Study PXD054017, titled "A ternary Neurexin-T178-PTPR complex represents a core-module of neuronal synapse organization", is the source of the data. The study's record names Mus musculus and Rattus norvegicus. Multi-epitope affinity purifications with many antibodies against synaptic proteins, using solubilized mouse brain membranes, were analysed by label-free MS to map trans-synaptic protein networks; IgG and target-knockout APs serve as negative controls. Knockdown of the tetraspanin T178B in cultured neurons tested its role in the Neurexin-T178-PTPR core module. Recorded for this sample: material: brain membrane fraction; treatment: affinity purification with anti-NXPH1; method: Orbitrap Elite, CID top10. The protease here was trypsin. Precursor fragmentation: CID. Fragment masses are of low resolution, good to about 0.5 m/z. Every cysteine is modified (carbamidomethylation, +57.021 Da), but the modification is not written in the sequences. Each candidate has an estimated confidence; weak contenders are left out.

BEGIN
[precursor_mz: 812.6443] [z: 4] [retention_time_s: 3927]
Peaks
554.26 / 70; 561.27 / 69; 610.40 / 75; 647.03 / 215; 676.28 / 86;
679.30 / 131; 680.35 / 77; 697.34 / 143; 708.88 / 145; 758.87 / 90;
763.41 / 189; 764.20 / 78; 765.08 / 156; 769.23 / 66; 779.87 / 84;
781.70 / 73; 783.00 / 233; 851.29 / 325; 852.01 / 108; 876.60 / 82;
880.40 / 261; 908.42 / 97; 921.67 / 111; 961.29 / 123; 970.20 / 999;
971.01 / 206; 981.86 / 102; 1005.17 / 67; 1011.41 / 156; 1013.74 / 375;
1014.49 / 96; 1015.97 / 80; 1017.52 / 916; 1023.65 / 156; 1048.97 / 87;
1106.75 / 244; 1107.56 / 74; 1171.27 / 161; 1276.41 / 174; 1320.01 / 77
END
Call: TPPSNLSPIEDASPTEELRQAAEMEELHR (probable)
Modifications: none | Elemental formula: C136H219N39O51S | Calculated monoisotopic mass: 3246.5463 Da | Mass error: +0.6 ppm | Backbone bonds with an ion: 11 of 28 | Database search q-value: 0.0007 | Order taken from the database: T1-P2, P3-L6, P8-I9, T15-A21, A22-E25, E26-R29
Explained peaks: 970.20 -> y16²⁺, 1017.52 -> y27³⁺, 1013.74 -> y17²⁺, 851.29 -> y22³⁺, 880.40 -> y23³⁺, 1106.75 -> y19²⁺, 1276.41 -> y22²⁺, 1171.27 -> y20²⁺, 697.34 -> b7, 679.30 -> b7-H2O, 921.67 -> y15²⁺, 1014.49 -> y8, 1048.97 -> y18²⁺, 676.28 -> y17³⁺, 1320.01 -> y23²⁺, 610.40 -> b6, 554.26 -> y4